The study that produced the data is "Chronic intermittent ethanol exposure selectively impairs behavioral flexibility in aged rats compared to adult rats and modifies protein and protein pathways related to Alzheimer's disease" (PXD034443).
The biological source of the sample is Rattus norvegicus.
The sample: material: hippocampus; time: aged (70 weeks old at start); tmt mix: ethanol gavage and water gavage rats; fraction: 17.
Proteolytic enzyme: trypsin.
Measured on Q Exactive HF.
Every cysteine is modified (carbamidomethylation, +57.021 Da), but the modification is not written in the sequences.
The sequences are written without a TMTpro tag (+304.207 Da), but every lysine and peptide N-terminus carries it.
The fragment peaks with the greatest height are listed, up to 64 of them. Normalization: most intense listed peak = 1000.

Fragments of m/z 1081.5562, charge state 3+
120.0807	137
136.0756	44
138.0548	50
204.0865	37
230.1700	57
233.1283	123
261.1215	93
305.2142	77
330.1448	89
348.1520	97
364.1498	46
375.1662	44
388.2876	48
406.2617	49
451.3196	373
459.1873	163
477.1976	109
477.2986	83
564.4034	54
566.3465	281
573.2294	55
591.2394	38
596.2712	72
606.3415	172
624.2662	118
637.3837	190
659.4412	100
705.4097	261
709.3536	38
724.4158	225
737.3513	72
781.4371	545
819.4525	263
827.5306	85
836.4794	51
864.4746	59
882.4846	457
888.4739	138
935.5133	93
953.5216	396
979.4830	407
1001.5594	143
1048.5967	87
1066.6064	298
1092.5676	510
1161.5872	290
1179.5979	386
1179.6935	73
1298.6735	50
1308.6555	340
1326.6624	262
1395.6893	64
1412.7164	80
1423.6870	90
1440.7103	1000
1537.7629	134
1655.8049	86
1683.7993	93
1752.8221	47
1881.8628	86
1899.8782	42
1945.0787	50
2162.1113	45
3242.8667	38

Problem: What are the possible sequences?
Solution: TAEVNCLSFNPYSEFILATGSADK, probability 0.99

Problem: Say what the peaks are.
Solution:
mz,ion
120.0807,imm F
136.0756,imm Y
233.1283,int(PY-CO)
261.1215,int(PY)
305.2142,tag ion
364.1498,int(SEF)
375.1662,int(NPY)
406.2617,b1
451.3196,y1
477.1976,int(PYSE)
477.2986,b2
566.3465,y2
606.3415,b3
624.2662,int(PYSEF)
637.3837,y3
705.4097,b4
724.4158,y4
737.3513,int(PYSEFI)
781.4371,y5
819.4525,b5
864.4746,y6-H2O
882.4846,y6
935.5133,y7-H2O
953.5216,y7
979.4830,b6
1048.5967,y8-H2O
1066.6064,y8
1092.5676,b7
1161.5872,b8-H2O
1179.5979,b8
1179.6935,y9
1298.6735,a9
1308.6555,b9-H2O
1326.6624,b9
1412.7164,a10
1423.6870,b10-NH3
1440.7103,b10
1537.7629,b11
1683.7993,b12-NH3
1899.8782,b14-NH3

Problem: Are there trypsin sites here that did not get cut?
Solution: Zero.

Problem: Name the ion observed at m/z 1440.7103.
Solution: m/z 1440.7103 is identified as b10, representing the first 10 residues (TAEVNCLSFN), charge 1+.